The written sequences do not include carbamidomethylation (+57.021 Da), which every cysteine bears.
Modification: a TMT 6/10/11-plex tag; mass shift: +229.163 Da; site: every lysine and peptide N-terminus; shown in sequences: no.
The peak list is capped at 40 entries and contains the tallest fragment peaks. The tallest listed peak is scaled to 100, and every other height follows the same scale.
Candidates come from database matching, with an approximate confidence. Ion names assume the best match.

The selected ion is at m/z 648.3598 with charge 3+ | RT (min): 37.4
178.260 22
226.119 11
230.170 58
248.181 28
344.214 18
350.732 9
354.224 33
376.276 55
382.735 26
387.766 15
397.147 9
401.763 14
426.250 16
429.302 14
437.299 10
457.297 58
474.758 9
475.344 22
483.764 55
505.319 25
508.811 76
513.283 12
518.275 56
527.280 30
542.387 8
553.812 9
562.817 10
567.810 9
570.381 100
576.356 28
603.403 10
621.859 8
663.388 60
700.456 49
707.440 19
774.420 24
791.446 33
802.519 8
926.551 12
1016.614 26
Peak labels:
570.381 → b3
663.388 → y4
230.170 → cleaved tag
457.297 → b2
518.275 → b8-H2O(2+)
376.276 → y1
483.764 → b7(2+)
354.224 → b4(2+)
791.446 → y5
527.280 → b8(2+)
576.356 → y3
382.735 → b5(2+)
505.319 → y2
774.420 → y5-NH3
707.440 → b4
344.214 → b1
426.250 → b6(2+)
429.302 → a2
474.758 → b7-H2O(2+)
567.810 → b9-H2O(2+)
397.147 → int(HGSD)
542.387 → a3
Shortlist:
- NIIHGSDSVQSAEK - almost certain
Mods: only the fixed ones | Calculated mass: 1942.0525 Da | Precursor mass error: +2.6 ppm | Bonds covered: 13 of 13 | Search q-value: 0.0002 | Stretches of unproven order: none

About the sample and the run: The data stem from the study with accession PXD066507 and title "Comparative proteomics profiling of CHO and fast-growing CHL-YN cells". Organism: Cricetulus griseus. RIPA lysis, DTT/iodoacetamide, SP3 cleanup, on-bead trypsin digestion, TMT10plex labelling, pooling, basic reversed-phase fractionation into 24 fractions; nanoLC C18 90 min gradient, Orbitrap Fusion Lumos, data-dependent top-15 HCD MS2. Sample details: tmt channels: CHO-K1-IgG cells, CHL-YN-IgG cells, lung tissue (triplicates); fraction: 12. Proteins were proteolysed with trypsin. MS instrument: Orbitrap Fusion Lumos | fragmentation: HCD.